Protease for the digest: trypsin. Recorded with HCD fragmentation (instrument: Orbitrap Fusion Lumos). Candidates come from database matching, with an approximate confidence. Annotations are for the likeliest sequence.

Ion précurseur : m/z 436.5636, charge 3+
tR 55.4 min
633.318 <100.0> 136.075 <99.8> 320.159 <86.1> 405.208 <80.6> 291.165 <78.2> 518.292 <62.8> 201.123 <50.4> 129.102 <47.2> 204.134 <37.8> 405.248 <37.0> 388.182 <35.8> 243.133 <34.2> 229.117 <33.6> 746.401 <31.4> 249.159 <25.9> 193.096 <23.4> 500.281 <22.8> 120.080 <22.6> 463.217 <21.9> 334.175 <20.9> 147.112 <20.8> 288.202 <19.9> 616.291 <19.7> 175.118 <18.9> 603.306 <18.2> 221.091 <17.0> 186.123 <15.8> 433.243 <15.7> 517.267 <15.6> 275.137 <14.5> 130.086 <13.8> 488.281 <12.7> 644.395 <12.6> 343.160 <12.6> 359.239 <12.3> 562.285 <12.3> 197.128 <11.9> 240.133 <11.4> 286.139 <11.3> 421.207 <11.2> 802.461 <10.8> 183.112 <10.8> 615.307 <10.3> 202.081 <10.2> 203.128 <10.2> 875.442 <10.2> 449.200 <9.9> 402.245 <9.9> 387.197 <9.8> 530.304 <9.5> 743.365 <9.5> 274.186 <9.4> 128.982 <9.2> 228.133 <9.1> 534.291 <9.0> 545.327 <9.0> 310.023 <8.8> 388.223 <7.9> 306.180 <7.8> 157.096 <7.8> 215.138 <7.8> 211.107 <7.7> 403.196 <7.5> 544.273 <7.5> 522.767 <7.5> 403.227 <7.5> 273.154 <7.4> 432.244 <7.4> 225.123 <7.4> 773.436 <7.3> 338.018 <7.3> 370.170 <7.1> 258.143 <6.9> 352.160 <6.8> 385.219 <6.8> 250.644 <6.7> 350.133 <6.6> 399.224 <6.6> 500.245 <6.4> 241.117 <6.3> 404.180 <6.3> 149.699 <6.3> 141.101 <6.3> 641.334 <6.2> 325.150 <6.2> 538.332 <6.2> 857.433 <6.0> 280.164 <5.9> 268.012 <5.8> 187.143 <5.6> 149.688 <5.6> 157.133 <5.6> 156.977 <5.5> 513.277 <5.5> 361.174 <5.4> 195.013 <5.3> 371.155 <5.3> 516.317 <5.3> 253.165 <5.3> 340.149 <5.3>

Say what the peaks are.
129.102 -> a2, 130.086 -> y1-NH3, 136.075 -> imm(Y), 147.112 -> y1, 157.096 -> b2, 186.123 -> y2-H2O, 193.096 -> internal GY-CO, 201.123 -> internal LD-CO, 202.081 -> internal NS, 204.134 -> y2, 215.138 -> internal IE-CO, 221.091 -> internal GY, 225.123 -> internal IE-H2O, 228.133 -> internal LN, 229.117 -> internal LD, 243.133 -> internal IE, 250.644 -> y5-H2O++, 273.154 -> y3-H2O, 291.165 -> y3, 320.159 -> b3, 334.175 -> internal GYI, 343.160 -> internal DLN, 387.197 -> y4-H2O, 388.182 -> y4-NH3, 405.208 -> y4, 405.248 -> a4, 433.243 -> b4, 463.217 -> internal GYIE, 500.281 -> y5-H2O, 518.292 -> y5, 534.291 -> a5, 544.273 -> b5-H2O, 562.285 -> b5, 615.307 -> y6-H2O, 616.291 -> y6-NH3, 633.318 -> y6, 746.401 -> y7, 857.433 -> y8-H2O, 875.442 -> y8

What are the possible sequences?
VGYIELDLNSGK
Reliability: 0.99

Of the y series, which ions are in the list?
y1, y2, y3, y4, y5, y6, y7 and y8.

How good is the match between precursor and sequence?
theoretical_mz=436.5662; error=-6.0 ppm.

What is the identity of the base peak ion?
Peak at m/z 633.318, assigned y6: the last 6 residues (DLNSGK), charge 1+.